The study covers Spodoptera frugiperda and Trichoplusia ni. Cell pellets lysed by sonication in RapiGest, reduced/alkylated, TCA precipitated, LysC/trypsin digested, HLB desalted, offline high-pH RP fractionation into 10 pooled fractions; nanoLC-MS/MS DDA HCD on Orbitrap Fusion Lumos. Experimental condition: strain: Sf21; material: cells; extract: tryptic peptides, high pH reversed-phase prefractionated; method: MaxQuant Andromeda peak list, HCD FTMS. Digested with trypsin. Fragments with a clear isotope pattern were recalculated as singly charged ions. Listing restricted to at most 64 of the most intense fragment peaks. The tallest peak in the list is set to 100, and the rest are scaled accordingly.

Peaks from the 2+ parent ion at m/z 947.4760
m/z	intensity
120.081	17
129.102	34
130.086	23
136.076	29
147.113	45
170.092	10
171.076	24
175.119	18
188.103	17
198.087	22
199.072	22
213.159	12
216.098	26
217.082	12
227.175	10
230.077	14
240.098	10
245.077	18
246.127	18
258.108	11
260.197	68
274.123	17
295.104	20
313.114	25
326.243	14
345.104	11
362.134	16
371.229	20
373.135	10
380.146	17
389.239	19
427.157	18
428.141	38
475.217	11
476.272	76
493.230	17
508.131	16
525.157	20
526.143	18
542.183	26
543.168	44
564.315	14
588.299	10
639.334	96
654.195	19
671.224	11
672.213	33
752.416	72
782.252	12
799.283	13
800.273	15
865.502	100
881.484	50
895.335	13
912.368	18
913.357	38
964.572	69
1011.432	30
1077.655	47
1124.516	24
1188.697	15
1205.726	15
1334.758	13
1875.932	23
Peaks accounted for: y1 (147.113), y2 (260.197), y3 (389.239), y4 (476.272), y5 (639.334), y6 (752.416), y7 (865.502), y8 (964.572), y9 (1077.655), y11 (1334.758), b2 (216.098), y1-H2O (129.102), y1-NH3 (130.086), y3-H2O (371.229), y10-NH3 (1188.697), b2-H2O (198.087), b2-NH3 (199.072), b3-NH3 (313.114), b4-H2O (427.157), b4-NH3 (428.141), b5-H2O (542.183), b5-NH3 (543.168), b6-H2O (671.224), b6-NH3 (672.213), b7-H2O (799.283), b7-NH3 (800.273), b8-H2O (912.368), b8-NH3 (913.357), b9-H2O (1011.432), b10-H2O (1124.516), a2 (188.103), int(LV) (213.159), int(SE) (217.082), int(LL) (227.175), int(ND) (230.077), int(EQ-H2O) (240.098), int(DE) (245.077), int(EQ) (258.108), int(LVL) (326.243), int(NDD) (345.104), int(YSE-H2O) (362.134), int(DEQ) (373.135), int(YSE) (380.146), int(LYSE) (493.230), imm(Y) (136.076)
Suggested sequence: QSNDDEQLVLLYSELK
Probability correct: 99%
Mods: none; Monoisotopic mass: 1892.9367 Da; Error: +0.4 ppm; Order taken from the database: Q1-S2, N3-D5, E6-Q7